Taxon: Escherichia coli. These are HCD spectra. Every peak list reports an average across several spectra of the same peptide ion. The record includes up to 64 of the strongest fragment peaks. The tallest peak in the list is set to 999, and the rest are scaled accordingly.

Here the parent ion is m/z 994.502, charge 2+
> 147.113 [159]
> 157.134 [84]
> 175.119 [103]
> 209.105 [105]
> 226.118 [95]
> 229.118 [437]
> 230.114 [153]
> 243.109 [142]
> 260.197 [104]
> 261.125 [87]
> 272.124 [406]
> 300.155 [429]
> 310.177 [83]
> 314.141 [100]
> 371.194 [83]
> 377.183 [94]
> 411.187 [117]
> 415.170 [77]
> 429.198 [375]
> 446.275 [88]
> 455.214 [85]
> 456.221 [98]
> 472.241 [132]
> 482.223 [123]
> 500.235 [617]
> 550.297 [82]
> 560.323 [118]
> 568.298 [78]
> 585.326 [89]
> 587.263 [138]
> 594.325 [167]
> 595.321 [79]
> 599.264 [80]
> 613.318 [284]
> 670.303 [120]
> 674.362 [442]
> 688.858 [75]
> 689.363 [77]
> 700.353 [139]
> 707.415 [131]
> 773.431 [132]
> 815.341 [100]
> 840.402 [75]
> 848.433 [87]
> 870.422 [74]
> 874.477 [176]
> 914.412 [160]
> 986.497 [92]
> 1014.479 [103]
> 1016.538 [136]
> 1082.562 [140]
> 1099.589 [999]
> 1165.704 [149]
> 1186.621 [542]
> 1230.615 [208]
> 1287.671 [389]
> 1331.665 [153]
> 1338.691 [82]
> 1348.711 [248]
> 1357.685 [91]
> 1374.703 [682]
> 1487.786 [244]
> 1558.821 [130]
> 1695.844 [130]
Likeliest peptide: DLAEALSTSPQ(deam)TVNNWIK (98%)
Modified residues: deamidation on Q11
Molecular formula: C87H138N22O31
Share of listed intensity explained: 41%
Backbone bonds with an ion: 13 of 17
Annotated peaks: 147.113: y1, 229.118: b2, 260.197: y2, 272.124: internal AEA, 300.155: b3, 411.187: b4-H2O, 415.170: internal NNW, 429.198: b4, 446.275: y3, 472.241: a5, 482.223: b5-H2O, 500.235: b5, 560.323: y4, 585.326: a6, 613.318: b6, 674.362: y5, 700.353: b7, 773.431: y6, 870.422: b9-H2O, 874.477: y7, 986.497: y8-NH3, 1082.562: y9-H2O, 1357.685: y12-H2O